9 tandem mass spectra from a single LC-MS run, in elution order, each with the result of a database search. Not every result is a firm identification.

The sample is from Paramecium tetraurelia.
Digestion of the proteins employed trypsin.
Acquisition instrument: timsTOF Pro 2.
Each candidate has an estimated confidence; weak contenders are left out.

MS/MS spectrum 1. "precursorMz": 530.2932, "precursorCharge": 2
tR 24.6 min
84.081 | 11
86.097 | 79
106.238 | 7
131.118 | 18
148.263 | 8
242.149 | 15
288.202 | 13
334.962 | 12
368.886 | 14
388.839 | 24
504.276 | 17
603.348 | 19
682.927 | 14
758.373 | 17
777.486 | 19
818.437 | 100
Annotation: y(2)+ +LR = 288.20, y(4)+ +SE = 504.28, y(5)+ +V = 603.35, y(7)+ +SQ = 818.44, b(2)+ +LQ = 242.15, Imm-L/I = 86.10
Match: LQSQVSELR, high, 85%
Calculated monoisotopic mass: 1058.5720 Da

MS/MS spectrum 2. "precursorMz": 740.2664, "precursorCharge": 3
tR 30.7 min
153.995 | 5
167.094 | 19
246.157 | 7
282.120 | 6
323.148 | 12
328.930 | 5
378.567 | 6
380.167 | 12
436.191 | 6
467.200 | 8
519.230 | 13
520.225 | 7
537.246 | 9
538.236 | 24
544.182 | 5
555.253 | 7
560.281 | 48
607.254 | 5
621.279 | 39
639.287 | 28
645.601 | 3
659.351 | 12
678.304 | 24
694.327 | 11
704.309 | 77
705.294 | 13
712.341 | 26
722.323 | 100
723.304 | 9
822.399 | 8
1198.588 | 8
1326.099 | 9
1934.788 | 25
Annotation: -
Match: no peptide assigned

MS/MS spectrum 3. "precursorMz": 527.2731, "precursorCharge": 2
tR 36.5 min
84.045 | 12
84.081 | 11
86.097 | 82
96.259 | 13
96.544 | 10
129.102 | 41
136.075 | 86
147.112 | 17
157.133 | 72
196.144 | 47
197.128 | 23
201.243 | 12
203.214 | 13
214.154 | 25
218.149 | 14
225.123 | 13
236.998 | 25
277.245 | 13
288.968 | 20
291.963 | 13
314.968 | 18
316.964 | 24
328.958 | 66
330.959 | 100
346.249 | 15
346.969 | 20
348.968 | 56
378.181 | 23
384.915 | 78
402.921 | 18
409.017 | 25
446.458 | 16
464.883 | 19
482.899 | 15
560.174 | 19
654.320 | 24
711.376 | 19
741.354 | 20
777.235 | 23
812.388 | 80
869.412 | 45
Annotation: y(1)+ +K = 147.11, y(2)+ +A = 218.15, y(3)+ +C[Carbamidomethyl] = 378.18, y(5)+ +YL = 654.32, y(6)+ +S = 741.35, y(7)+ +A = 812.39, y(1)-H2O+ = 129.10, b(2)-NH3+ = 225.12, a(2)+ = 214.15, Imm-Q-NH3 = 84.05, Imm-K-NH3 = 84.08, Imm-L/I = 86.10, Imm-Y = 136.08
Match: QLASYLC[Carbamidomethyl]AK, high, 95%
Calculated monoisotopic mass: 1052.5325 Da

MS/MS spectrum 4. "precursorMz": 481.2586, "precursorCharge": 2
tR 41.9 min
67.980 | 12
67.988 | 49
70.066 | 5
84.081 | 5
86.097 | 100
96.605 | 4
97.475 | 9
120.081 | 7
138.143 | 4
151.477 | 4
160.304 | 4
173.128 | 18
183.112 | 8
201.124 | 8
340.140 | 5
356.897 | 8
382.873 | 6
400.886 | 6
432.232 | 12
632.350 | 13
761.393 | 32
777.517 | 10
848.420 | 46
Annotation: y(3)+ +AWR = 432.23, y(5)+ +SL = 632.35, y(6)+ +E = 761.39, y(7)+ +S = 848.42, b(2)+ +IS = 201.12, b(2)-H2O+ = 183.11, a(2)+ = 173.13, Imm-L/I = 86.10
Match: ISESLAWR, high, 85%
Calculated monoisotopic mass: 960.5029 Da

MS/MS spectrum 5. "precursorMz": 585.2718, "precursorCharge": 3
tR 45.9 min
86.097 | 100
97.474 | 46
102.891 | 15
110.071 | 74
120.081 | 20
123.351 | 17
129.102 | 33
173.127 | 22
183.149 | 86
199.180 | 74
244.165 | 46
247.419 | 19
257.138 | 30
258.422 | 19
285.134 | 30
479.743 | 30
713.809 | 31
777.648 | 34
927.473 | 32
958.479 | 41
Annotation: -
Match: no reliable match

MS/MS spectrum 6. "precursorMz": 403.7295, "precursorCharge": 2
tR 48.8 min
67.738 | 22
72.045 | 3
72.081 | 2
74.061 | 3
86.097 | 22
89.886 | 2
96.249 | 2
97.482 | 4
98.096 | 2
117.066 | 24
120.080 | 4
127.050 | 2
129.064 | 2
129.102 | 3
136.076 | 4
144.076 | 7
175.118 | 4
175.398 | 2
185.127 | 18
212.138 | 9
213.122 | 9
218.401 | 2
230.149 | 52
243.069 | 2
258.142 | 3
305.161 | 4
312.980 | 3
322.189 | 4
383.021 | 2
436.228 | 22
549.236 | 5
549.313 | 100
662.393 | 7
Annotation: y(1)+ +R = 175.12, y(2)+ +F = 322.19, y(3)+ +N = 436.23, y(4)+ +L = 549.31, y(5)+ +L = 662.39, b(3)+ +GSL = 258.14, y(2)-NH3+ = 305.16, b(2)-H2O+ = 127.05, a(2)+ = 117.07, a(3)+ = 230.15, Imm-L/I = 86.10, Imm-F = 120.08
Match: GSLLNFR, high, 85%
Calculated monoisotopic mass: 805.4446 Da

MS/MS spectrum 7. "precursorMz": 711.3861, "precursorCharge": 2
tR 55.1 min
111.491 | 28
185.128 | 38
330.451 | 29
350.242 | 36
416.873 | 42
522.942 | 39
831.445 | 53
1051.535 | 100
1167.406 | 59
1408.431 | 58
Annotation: y(8)+ = 831.45, y(10)+ +GY = 1051.54, b(2)+ +LA = 185.13
Match: LASVGYNSIDALAK, low, 60%

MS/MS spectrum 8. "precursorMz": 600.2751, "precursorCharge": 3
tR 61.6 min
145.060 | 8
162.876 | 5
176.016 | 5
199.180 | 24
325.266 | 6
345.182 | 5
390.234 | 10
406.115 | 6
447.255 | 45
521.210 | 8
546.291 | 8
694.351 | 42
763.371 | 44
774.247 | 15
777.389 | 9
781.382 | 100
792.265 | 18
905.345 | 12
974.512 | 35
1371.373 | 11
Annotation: -
Match: unknown

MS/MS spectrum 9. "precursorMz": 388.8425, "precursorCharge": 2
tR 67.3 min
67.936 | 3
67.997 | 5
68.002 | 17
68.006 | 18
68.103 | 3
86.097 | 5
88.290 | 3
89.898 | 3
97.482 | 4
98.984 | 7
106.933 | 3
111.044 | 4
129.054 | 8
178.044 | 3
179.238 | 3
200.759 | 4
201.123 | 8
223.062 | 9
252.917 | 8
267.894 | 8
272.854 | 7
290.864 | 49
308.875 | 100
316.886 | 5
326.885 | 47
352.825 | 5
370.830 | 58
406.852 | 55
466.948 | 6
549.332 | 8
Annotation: -
Match: no peptide assigned